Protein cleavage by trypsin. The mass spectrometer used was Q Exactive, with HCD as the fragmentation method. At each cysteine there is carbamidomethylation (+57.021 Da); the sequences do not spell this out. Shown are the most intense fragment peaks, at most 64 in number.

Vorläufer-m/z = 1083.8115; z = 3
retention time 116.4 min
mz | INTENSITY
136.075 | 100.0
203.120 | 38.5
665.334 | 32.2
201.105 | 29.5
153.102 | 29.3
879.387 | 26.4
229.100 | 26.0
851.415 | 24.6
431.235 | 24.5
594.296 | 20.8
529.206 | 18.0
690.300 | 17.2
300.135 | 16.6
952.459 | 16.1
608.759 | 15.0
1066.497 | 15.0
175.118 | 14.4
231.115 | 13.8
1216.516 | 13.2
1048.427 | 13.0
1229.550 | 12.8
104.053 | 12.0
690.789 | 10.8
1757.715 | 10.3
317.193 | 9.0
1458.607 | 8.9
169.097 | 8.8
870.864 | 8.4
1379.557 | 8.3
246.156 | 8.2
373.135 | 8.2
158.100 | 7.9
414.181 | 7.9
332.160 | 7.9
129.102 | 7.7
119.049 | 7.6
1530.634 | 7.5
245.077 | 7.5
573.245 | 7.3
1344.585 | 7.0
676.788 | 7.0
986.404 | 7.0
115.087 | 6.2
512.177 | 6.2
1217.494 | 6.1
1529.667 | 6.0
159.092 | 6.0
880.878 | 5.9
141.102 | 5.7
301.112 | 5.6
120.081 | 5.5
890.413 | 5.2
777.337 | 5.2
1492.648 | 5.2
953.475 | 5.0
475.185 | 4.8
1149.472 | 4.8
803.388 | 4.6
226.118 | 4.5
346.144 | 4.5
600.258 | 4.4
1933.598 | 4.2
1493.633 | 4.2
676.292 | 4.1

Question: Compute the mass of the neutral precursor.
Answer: The neutral mass is 3248.413 Da, from (m/z − 1.00728) × 3.

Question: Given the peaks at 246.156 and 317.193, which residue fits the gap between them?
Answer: Difference 71.037, in line with alanine (A) (residue mass 71.037).

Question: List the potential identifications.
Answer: MVDEQSKDDPAYIPMANDYNTWAYNAAR
Estimated confidence: 99%

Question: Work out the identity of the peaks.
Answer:
104.053,M immonium
136.075,Y immonium
141.102,int PA-28
159.092,W immonium
169.097,int PA
175.118,y1
201.105,int PM-28
203.120,a2
229.100,int PM
231.115,b2
245.077,int DE
246.156,y2
300.135,int PMA
301.112,int AND
317.193,y3
332.160,int PAY
346.144,b3
373.135,int DEQ
414.181,int PMAN
431.235,y4
475.185,b4
529.206,int PMAND
573.245,b10(2+)
594.296,y5
608.759,b11(2+)
665.334,y6
690.300,b12(2+)
851.415,y7
870.864,y15-17(2+)
879.387,y15(2+)
952.459,y8
1048.427,b9
1066.497,y9
1149.472,b20(2+)
1216.516,b11
1229.550,y10
1344.585,y11
1379.557,b12
1458.607,b25-17(2+)
1492.648,b13
1493.633,b26-18(2+)
1529.667,y13

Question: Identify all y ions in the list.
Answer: y1, y2, y3, y4, y5, y6, y7, y8, y9, y10, y11, y13 and y15.